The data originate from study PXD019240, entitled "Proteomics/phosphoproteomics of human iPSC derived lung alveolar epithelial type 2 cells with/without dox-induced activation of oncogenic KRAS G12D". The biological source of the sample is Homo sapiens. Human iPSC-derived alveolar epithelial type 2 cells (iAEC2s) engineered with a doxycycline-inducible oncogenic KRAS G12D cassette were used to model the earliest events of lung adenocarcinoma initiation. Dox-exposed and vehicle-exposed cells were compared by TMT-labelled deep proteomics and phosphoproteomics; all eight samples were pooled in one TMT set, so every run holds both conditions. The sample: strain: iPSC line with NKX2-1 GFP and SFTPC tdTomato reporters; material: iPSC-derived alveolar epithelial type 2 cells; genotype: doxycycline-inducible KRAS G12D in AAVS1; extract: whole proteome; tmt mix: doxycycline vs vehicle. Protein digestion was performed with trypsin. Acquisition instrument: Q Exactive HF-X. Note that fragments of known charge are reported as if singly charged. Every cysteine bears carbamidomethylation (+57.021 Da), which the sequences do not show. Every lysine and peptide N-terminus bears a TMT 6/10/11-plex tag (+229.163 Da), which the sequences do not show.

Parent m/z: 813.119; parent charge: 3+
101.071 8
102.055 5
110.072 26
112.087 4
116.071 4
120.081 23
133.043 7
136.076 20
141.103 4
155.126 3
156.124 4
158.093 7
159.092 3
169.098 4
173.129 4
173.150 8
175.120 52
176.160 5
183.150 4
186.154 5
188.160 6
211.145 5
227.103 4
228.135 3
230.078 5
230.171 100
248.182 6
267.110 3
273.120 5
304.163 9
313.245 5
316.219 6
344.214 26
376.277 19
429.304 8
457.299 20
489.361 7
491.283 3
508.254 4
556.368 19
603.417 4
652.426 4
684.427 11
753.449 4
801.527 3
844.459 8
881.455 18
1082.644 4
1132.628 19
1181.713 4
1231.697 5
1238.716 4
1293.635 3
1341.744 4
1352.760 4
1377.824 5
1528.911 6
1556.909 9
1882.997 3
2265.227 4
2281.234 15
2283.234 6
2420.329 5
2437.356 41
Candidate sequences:
  NLVQCIQNKPLYFADR, probability 0.99
Elemental formula: C104[13C]8H179N27[15N]2O29S; Bonds covered: 10 of 15; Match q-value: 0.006; Source protein: Annexin A2 (ANXA2, P07355); Position in protein: 258-273; Species: Homo sapiens; Precursor neutral mass: 2436.335 Da; Peptide ends: one end was not made by the enzyme
Assigned peaks:
m/z 230.171: whole tag
m/z 175.120: y_1
m/z 2437.356: precursor
m/z 344.214: b_1
m/z 120.081: imm. F
m/z 457.299: b_2
m/z 136.076: imm. Y
m/z 556.368: b_3
m/z 881.455: y_7
m/z 684.427: b_4
m/z 1556.909: b_9
m/z 844.459: b_5
m/z 429.304: a_2
m/z 101.071: imm. Q
m/z 133.043: imm. C(cam)
m/z 158.093: y_1-17
m/z 316.219: a_1
m/z 1528.911: a_9
m/z 273.120: y_2-17
m/z 112.087: imm. R-17
m/z 508.254: y_4
m/z 1352.760: y_9
m/z 1238.716: y_8